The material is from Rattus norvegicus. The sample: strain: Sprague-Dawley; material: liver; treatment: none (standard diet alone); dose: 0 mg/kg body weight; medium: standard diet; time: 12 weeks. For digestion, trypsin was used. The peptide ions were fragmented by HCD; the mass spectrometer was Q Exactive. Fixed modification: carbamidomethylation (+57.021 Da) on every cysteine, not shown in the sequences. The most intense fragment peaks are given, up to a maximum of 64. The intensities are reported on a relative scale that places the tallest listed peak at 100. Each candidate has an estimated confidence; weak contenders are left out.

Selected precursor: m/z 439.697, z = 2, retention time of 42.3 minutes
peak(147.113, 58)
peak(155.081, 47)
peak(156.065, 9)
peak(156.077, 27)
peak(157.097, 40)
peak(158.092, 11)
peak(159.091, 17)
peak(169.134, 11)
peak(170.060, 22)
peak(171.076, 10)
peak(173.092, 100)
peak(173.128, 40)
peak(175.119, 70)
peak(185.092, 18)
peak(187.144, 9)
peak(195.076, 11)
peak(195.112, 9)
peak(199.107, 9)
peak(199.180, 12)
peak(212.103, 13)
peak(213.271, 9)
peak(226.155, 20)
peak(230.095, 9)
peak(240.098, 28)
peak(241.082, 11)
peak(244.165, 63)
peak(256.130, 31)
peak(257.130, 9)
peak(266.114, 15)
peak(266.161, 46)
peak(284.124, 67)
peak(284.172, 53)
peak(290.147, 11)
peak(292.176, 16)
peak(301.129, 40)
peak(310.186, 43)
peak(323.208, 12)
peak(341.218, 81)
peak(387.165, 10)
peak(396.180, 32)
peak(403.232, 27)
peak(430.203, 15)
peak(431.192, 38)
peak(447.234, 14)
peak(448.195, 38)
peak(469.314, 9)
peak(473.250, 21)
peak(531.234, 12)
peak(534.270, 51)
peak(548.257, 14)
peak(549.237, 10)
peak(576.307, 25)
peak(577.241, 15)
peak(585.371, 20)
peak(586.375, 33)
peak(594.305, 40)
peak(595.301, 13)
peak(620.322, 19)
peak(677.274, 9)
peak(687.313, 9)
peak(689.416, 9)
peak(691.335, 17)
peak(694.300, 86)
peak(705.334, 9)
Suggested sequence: SPCMLDR, 99%
Mods: only the fixed ones
Molecular formula: C34H59N11O12S2
Intensity explained: 21%
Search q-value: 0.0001
Observed mass: 877.379 Da
Residues whose order the peaks leave open: none
Fragment ions: 157.097 (a2) | 158.092 (y1-NH3) | 175.119 (y1) | 185.092 (b2) | 290.147 (y2) | 396.180 (y6++) | 403.232 (y3) | 534.270 (y4) | 677.274 (y5-NH3) | 694.300 (y5)